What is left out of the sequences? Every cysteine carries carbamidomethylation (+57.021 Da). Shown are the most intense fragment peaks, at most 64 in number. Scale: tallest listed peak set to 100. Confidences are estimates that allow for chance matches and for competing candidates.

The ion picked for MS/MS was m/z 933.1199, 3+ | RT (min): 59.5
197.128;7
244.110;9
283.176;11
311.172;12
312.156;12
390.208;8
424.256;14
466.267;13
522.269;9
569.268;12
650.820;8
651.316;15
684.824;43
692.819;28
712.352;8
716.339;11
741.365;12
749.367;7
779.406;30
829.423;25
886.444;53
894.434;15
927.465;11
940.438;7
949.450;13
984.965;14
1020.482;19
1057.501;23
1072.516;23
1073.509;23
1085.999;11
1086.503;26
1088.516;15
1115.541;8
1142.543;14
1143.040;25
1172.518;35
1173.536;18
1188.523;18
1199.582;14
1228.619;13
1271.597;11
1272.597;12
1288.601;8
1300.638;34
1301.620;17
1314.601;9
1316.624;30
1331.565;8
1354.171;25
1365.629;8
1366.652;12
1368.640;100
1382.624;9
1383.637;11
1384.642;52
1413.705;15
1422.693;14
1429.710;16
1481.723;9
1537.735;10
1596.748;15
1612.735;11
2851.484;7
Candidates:
- KGPGNDFLGW(+15.99)IDLPVDYDKEEFAR: likely, 70%
Measured neutral mass: 2796.338 Da
Assignments:
197.128,int. PV
283.176,b3
312.156,int. PVD
390.208,y6++
522.269,y4
569.268,b6
651.316,y5
684.824,y11++
716.339,b7
741.365,y12++
779.406,y6
829.423,b8
886.444,b9
894.434,y7
984.965,y16++
1057.501,y8
1088.516,b10
1172.518,y9
1271.597,y10
1272.597,y10 iso1
1316.624,b12
1368.640,y11
1429.710,b13
1481.723,y12
1596.748,y13

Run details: The study covers Anaerostipes caccae and Pseudoramibacter alactolyticus. Experimental condition: material: cells; time: mid-exponential phase. Proteolysis was carried out with trypsin. Measured on Q Exactive (HCD).